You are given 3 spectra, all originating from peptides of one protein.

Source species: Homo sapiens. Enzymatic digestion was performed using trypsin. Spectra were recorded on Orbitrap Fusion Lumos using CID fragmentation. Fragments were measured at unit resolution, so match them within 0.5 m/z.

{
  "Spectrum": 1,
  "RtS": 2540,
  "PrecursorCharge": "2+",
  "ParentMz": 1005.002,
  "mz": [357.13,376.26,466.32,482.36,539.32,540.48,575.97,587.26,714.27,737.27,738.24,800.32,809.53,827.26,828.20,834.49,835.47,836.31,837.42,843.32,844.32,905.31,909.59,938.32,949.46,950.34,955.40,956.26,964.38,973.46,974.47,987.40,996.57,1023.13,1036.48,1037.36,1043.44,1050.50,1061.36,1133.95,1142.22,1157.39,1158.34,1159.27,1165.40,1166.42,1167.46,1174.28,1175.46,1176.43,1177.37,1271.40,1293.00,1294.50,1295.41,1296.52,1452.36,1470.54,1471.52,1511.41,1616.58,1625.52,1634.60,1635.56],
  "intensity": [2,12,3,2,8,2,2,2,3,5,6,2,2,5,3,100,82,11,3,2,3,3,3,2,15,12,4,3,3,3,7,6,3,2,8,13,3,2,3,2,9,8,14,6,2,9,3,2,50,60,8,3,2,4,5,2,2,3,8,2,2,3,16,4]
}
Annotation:
| m/z | ion |
|---|---|
| 834.49 | y5 |
| 1175.46 | b11 |
| 949.46 | y6 |
| 1158.34 | b11-NH3 |
| 376.26 | y1 |
| 539.32 | y2 |
| 1036.48 | y7 |
| 1157.39 | b11-H2O |
| 1159.27 | b11-NH3 iso1 |
| 737.27 | y4 |
| 827.26 | b8-NH3 |
| 1294.50 | y9 |
| 844.32 | b8 |
| 1043.44 | b10-NH3 |
| 973.46 | b9 |
| 1470.54 | b14 |
| 828.20 | b8-NH3 iso1 |
| 482.36 | b5-NH3 |
| 1616.58 | b15-NH3 |
| 540.48 | y2 iso1 |
| 357.13 | a4 |
Proposed peptide: VATLNSEEESDPPTYK(tmt), 99%

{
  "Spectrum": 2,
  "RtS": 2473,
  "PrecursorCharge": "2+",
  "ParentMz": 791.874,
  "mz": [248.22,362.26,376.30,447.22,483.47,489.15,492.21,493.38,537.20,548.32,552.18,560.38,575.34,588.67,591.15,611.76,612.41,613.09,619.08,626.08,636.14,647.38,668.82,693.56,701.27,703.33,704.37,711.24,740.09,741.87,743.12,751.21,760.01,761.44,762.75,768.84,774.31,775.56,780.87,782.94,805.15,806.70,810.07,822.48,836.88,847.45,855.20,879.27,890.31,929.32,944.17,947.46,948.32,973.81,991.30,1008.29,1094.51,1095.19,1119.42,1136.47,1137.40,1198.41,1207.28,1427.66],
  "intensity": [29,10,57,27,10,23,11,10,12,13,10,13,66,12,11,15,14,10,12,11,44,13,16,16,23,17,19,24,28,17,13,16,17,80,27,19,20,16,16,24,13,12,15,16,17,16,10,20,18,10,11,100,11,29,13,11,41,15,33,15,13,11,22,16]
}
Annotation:
| m/z | ion |
|---|---|
| 947.46 | y7 |
| 761.44 | y5 |
| 575.34 | y3 |
| 376.30 | y1 |
| 636.14 | b5 |
| 1094.51 | y8 |
| 1119.42 | b10-NH3 |
| 447.22 | y2 |
| 782.94 | precursor-H2O++ |
| 489.15 | b4 |
| 1207.28 | b11 |
| 879.27 | b8 |
| 704.37 | y4 |
| 890.31 | y6 |
| 668.82 | y10++ |
| 1136.47 | b10 |
| 611.76 | y9++ |
| 1137.40 | b10 iso1 |
| 991.30 | b9-NH3 |
| 805.15 | b7-NH3 |
| 619.08 | b5-NH3 |
| 948.32 | y7 iso1 |
| 1008.29 | b9 |
Proposed peptide: DMNQFGEGEQAK(tmt), 99%

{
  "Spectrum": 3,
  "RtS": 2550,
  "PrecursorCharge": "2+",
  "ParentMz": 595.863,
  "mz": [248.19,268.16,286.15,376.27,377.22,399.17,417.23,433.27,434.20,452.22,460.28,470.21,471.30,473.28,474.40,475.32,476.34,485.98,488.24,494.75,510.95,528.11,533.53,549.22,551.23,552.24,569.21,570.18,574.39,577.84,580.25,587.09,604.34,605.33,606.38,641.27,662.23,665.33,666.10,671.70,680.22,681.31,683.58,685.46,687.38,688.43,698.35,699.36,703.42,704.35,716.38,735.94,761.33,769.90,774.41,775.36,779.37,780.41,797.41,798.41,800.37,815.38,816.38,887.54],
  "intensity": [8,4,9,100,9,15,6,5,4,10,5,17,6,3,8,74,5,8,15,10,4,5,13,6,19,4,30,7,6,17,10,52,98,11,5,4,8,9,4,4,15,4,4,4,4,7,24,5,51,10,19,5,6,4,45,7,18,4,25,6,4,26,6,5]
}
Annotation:
| m/z | ion |
|---|---|
| 376.27 | y1 |
| 604.34 | y3 |
| 475.32 | y2 |
| 587.09 | precursor-H2O++ |
| 703.42 | y4 |
| 774.41 | y5 |
| 569.21 | b6-H2O |
| 815.38 | b8 |
| 797.41 | b8-H2O |
| 698.35 | b7-H2O |
| 716.38 | b7 |
| 470.21 | b5-H2O |
| 488.24 | b5 |
| 399.17 | b4-H2O |
| 605.33 | y3 iso1 |
| 494.75 | y7++ |
| 704.35 | y4 iso1 |
| 377.22 | y1 iso1 |
| 286.15 | b3-H2O |
| 775.36 | y5 iso1 |
| 570.18 | b6-H2O iso1 |
| 798.41 | b8-H2O iso1 |
| 816.38 | b8 iso1 |
| 417.23 | b4 |
| 471.30 | b5-H2O iso1 |
| 476.34 | y2 iso1 |
| 887.54 | y6 |
| 460.28 | a5 |
| 699.36 | b7-H2O iso1 |
| 685.46 | y4-H2O |
Proposed peptide: TTTIAVEVK(tmt), 99%

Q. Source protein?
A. Vigilin (HDLBP, Q00341).

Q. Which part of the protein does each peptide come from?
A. VATLNSEEESDPPTYK (26-41), DMNQFGEGEQAK (91-102), TTTIAVEVK (295-303).

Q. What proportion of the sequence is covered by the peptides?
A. The peptides cover 37 of the 1268 residues, i.e. 3%.